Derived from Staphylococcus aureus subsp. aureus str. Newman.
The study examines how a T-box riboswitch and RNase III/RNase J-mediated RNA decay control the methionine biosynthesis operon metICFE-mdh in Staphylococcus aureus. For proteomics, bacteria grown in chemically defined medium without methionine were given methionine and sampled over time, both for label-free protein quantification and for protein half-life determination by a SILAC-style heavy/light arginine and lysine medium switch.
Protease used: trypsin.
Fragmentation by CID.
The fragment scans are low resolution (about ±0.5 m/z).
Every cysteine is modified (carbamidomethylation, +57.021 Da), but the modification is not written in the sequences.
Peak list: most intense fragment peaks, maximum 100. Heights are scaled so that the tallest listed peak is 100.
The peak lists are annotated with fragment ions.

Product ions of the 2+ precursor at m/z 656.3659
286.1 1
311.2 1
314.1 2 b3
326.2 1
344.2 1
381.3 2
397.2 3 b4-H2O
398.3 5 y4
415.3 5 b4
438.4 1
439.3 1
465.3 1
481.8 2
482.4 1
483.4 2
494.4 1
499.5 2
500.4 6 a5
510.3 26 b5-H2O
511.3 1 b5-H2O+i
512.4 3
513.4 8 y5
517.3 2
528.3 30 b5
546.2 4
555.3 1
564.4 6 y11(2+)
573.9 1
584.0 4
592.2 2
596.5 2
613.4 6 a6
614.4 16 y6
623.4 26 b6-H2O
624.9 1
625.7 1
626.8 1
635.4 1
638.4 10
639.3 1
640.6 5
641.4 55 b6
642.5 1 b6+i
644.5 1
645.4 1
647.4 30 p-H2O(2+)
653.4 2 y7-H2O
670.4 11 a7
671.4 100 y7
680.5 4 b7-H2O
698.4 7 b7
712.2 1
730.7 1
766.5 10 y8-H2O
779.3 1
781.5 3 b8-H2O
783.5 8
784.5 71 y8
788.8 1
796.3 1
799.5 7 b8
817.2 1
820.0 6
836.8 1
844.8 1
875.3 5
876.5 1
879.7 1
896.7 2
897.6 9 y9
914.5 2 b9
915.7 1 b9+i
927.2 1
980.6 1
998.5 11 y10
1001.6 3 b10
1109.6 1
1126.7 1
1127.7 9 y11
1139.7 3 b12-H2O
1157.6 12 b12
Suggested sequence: ALETLLGTDSGVK[+8.0142], probability 0.99
PTMs: a heavy SILAC label on K13
Monoisotopic mass: 1310.7173 Da
Intensity explained: 83%
Bond coverage: 10 of 12
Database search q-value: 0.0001
Taxon: Staphylococcus aureus
Measured neutral mass: 1310.717 Da
Residues whose order the peaks leave open: A1-L2, G11-V12